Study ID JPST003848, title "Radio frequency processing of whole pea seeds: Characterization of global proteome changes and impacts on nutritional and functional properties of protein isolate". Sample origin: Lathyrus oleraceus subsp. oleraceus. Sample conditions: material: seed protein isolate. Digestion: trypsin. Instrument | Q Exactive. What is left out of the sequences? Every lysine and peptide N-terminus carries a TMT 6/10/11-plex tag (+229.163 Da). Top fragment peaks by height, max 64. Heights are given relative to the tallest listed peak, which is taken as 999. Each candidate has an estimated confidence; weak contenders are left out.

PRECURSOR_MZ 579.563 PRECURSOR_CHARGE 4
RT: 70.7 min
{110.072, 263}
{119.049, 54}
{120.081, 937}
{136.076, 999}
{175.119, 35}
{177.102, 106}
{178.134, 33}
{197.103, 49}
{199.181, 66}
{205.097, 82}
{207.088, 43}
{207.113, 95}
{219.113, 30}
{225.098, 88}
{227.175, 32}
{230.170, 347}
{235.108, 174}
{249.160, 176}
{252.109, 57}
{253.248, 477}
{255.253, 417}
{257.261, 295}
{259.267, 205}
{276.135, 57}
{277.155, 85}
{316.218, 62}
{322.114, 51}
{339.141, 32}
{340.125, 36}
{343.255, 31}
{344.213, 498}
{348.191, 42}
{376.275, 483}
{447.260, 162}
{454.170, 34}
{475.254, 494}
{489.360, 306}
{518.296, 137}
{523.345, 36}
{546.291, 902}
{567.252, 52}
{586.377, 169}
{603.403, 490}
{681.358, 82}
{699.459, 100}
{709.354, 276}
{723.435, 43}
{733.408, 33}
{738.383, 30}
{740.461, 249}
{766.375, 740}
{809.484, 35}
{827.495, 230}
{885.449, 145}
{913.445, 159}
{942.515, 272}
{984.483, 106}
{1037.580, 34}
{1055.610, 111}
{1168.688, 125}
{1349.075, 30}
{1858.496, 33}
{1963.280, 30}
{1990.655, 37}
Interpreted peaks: 376.275 -> y1+, 489.360 -> y2+, 603.403 -> y3+, 740.461 -> y4+, 827.495 -> y5+, 942.515 -> y6+, 1055.610 -> y7+, 1168.688 -> y8+, 344.213 -> b1+, 475.254 -> b2+, 546.291 -> b3+, 709.354 -> b4+, 766.375 -> b5+, 913.445 -> b6+, 984.483 -> b7+, 586.377 -> y3-NH3+, 723.435 -> y4-NH3+, 809.484 -> y5-H2O+, 316.218 -> a1+, 447.260 -> a2+, 518.296 -> a3+, 681.358 -> a4+, 738.383 -> a5+, 885.449 -> a6+, 177.102 -> int GF-CO, 197.103 -> int SH-CO, 199.181 -> int LI-CO, 205.097 -> int GF, 207.088 -> int SH-H2O, 207.113 -> int AY-CO, 219.113 -> int FA, 225.098 -> int SH, 227.175 -> int LI, 235.108 -> int AY, 249.160 -> int YL-CO, 252.109 -> int HN, 276.135 -> int GFA, 277.155 -> int YL, 322.114 -> int DSH-H2O, 339.141 -> int SHN, 340.125 -> int DSH, 348.191 -> int AYL, 454.170 -> int DSHN, 110.072 -> immonium H, 120.081 -> immonium F, 136.076 -> immonium Y, 230.170 -> cleaved tag
Sequence: NMAYGFAYLIDSHNLK
Reliability: 0.99
Modifications: only the fixed ones
Theoretical neutral mass: 2314.2186 Da
Explained intensity: 84%
Protein match: Nicotinamidase 2 (KIW84_063161, A0A9D4W6Y5)
Species: Pisum sativum
Measured neutral mass: 2314.223 Da
Order not fixed by the main ion series: none